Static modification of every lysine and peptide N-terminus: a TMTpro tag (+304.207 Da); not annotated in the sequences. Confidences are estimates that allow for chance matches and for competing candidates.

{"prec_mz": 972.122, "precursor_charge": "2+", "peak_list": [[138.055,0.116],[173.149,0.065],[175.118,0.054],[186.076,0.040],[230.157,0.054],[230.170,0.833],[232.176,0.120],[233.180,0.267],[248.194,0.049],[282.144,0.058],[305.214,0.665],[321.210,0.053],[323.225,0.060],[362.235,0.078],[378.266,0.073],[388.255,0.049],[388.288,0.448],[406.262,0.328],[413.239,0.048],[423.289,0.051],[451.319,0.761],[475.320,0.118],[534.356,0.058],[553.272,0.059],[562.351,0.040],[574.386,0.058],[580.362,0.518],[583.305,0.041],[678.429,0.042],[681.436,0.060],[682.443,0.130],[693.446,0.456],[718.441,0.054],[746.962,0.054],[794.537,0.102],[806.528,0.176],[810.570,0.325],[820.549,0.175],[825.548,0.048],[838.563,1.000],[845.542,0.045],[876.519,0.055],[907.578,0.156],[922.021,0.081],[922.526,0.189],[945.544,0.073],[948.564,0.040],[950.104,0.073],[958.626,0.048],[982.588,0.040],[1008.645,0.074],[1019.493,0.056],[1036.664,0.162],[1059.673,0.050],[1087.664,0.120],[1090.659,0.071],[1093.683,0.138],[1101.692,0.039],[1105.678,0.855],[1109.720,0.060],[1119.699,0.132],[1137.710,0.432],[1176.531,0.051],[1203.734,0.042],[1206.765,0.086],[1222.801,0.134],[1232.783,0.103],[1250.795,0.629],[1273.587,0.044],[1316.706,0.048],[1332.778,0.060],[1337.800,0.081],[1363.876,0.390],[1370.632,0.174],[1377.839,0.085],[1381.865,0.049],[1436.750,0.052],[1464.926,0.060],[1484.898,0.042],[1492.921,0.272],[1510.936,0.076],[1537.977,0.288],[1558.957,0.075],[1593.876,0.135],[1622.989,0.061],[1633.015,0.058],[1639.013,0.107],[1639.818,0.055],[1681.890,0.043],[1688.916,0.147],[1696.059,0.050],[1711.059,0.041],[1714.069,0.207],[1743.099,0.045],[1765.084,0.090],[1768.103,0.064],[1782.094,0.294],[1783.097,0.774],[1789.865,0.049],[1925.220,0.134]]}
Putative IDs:
#1 TKPTTIIEK (99%)
Modified residues: only the fixed ones; Elemental formula: C70[13C]21H158N14[15N]6O24; Explained intensity: 53%; Bonds covered: 7 of 8; Termini: one end was not made by the enzyme; Order taken from the database: P3-T4
Interpreted peaks: 451.319 is y1, 580.362 is y2, 693.446 is y3, 806.528 is y4, 907.578 is y5, 1105.678 is y7, 1537.977 is y8, 406.262 is b1, 838.563 is b2, 1036.664 is b4, 1137.710 is b5, 1250.795 is b6, 1363.876 is b7, 682.443 is b7²⁺, 1492.921 is b8, 746.962 is b8²⁺, 562.351 is y2-H2O, 1087.664 is y7-H2O, 820.549 is b2-H2O, 1119.699 is b5-H2O, 1232.783 is b6-H2O, 378.266 is a1, 810.570 is a2, 1109.720 is a5, 1222.801 is a6, 1464.926 is a8, 413.239 is int(PTTI), 305.214 is cleaved tag

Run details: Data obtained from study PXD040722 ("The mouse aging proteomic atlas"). Organism of origin: Mus musculus. Protease: trypsin. Spectra from Orbitrap Fusion Lumos.